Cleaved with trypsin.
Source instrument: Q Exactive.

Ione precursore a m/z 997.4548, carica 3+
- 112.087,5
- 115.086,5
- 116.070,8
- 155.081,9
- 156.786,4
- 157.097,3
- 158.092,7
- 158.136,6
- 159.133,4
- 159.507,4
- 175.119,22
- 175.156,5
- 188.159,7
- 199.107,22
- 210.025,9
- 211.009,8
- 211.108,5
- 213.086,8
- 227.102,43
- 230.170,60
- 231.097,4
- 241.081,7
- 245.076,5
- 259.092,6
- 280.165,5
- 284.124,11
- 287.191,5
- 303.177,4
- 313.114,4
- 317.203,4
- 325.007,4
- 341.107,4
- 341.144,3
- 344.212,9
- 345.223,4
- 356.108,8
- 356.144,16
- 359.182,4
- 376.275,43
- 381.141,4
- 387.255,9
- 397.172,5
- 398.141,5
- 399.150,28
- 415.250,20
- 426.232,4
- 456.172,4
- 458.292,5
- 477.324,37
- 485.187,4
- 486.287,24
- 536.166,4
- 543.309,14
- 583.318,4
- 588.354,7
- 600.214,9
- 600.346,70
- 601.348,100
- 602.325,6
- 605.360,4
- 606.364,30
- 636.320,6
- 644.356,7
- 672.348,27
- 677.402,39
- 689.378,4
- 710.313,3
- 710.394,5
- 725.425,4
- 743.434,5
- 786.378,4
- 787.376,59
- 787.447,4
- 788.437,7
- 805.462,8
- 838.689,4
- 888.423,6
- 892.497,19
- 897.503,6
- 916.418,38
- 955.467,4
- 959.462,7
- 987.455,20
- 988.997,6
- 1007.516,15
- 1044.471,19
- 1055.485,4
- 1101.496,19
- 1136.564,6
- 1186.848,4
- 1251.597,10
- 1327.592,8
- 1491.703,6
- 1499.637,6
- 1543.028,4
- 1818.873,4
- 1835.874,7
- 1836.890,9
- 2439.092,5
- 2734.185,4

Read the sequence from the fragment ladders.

Converting the precursor at m/z 997.4548 (3+) to neutral mass gives 2989.343 Da.

Series: y; read from: C-terminus; start: water plus a proton (19.018):
y1 376.275: +357.257 = K(+229.16)
y2 477.324: +101.049 = T
y3 606.364: +129.040 = E
y4 677.402: +71.038 = A
y5 805.462: +128.060 = Q
y6 892.497: +87.035 = S
y7 1007.516: +115.019 = D
y8 1136.564: +129.048 = E
y 1491.703: +355.139 = a stretch that the mass alone does not identify
Gap between the last y ion and the whole peptide (MH+): 1498.65 = a stretch that the mass alone does not identify

b ladder (N-terminus first), start = proton (1.007):
b1 287.191: +286.184 = G with the terminal +229.16
b2 344.212: +57.021 = G
b3 415.250: +71.038 = A
b4 486.287: +71.037 = A
b5 543.309: +57.022 = G
b6 672.348: +129.039 = E
b7 787.376: +115.028 = D
b8 916.418: +129.042 = E
b9 987.455: +71.037 = A
b10 1044.471: +57.016 = G
b11 1101.496: +57.025 = G
b13 1327.592: +226.096 = tentatively E + P, order unknown
b15 1499.637: +172.045 = tentatively D + G, order unknown

Together the steps give (+229.16)-GGAAGEDEAGG<226.096><172.045><355.139>EDSQAETK(+229.16), with each open stretch written as its mass.

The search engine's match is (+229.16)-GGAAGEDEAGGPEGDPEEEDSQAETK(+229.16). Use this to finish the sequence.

The gap of 226.096 is PE, calculated 226.095.
The gap of 172.045 is GD, calculated 172.048.
The gap of 355.139 is PEE, calculated 355.138.
Calculated mass 2989.331 Da; observed 2989.343 Da.

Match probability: 0.99
Identified fragments:
  376.275 y1
  477.324 y2
  606.364 y3
  677.402 y4
  805.462 y5
  892.497 y6
  1007.516 y7
  1136.564 y8
  1491.703 y11
  287.191 b1
  344.212 b2
  415.250 b3
  486.287 b4
  543.309 b5
  672.348 b6
  787.376 b7
  916.418 b8
  987.455 b9
  1044.471 b10
  1101.496 b11
  1327.592 b13
  1499.637 b15
  588.354 y3-18
  787.447 y5-18
  788.437 y5-17
  387.255 a3
  458.292 a4
  644.356 a6
  888.423 a8
  959.462 a9
  155.081 int(GP)
  199.107 int(PE-28)
  213.086 int(DP)
  227.102 int(PE)
  231.097 int(ET)
  241.081 int(EE-18)
  245.076 int(ED)
  259.092 int(EE)
  284.124 int(GPE)
  341.144 int(GGPE)
  356.144 int(PEE)
  399.150 int(PEGD)
  485.187 int(PEEE)
  600.214 int(PEEED)
  230.170 intact tag